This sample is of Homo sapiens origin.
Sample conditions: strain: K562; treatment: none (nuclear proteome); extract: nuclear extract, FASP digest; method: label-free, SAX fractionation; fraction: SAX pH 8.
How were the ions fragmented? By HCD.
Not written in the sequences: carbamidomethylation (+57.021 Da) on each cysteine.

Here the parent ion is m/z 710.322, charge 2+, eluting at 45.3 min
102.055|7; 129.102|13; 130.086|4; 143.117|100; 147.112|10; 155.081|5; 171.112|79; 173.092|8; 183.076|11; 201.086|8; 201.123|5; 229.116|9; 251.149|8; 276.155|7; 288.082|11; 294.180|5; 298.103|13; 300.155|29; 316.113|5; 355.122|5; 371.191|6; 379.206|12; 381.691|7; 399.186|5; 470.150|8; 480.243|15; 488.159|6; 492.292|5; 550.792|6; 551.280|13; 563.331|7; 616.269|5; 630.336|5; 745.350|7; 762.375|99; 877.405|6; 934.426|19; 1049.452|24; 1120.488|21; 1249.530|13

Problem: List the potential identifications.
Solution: AVEADGDPNAGFEK
Certainty: 99%

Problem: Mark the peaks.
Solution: 102.055 -> E immonium, 129.102 -> y1-H2O, 130.086 -> y1-NH3, 143.117 -> a2, 147.112 -> y1, 171.112 -> b2, 173.092 -> internal-EA-CO, 183.076 -> internal-EA-H2O, 201.086 -> internal-EA, 201.123 -> internal-VE-CO, 229.116 -> internal-VE, 276.155 -> y2, 288.082 -> internal-DGD, 298.103 -> internal-EAD-H2O, 300.155 -> b3, 316.113 -> internal-EAD, 371.191 -> b4, 381.691 -> y7++, 480.243 -> y4, 551.280 -> y5, 616.269 -> internal-PNAGFE, 745.350 -> y7-NH3, 762.375 -> y7, 877.405 -> y8, 934.426 -> y9, 1049.452 -> y10, 1120.488 -> y11, 1249.530 -> y12